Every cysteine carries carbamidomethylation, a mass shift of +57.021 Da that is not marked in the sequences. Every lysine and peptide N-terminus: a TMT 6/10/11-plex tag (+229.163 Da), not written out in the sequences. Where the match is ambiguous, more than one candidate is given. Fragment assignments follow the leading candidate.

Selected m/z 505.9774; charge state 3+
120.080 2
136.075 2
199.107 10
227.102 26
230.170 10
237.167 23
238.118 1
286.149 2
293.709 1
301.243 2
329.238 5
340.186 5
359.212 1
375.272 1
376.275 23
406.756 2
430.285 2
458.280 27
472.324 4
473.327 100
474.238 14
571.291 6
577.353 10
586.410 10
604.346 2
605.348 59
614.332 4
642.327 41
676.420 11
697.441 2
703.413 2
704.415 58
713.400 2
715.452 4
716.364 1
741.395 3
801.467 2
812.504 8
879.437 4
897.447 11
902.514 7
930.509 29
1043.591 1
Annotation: y1 +K at 376.275, y2 +P at 473.327, y2++ at 237.167, y3 +L at 586.410, y3++ at 293.709, y4 +E at 715.452, y5 +P at 812.504, y5++ at 406.756, b1 +V at 329.238, b2 +E at 458.280, b3 +F at 605.348, b4 +V at 704.415, b5 +P at 801.467, b6 +E at 930.509, b7 +L at 1043.591, y4-H2O at 697.441, a1 at 301.243, a2 at 430.285, a3 at 577.353, a4 at 676.420, a6 at 902.514, int. PE-CO at 199.107, int. PE at 227.102, int. PEL at 340.186, imm F at 120.080, tag ion at 230.170
ID: VEFVPELPK
ID confidence: 99%
Modified residues: only the fixed ones
Chemical formula: C67[13C]8H120N12[15N]2O18
Calculated monoisotopic mass: 1514.9114 Da
Mass error: -0.7 ppm
Explained intensity: 81%
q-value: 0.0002
Order taken from the database: none

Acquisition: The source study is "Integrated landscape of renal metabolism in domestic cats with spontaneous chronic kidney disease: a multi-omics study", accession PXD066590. Species of origin: Felis catus. Sample details: material: kidney cortex. Proteolytic enzyme: trypsin. Data were collected on Orbitrap Fusion Lumos.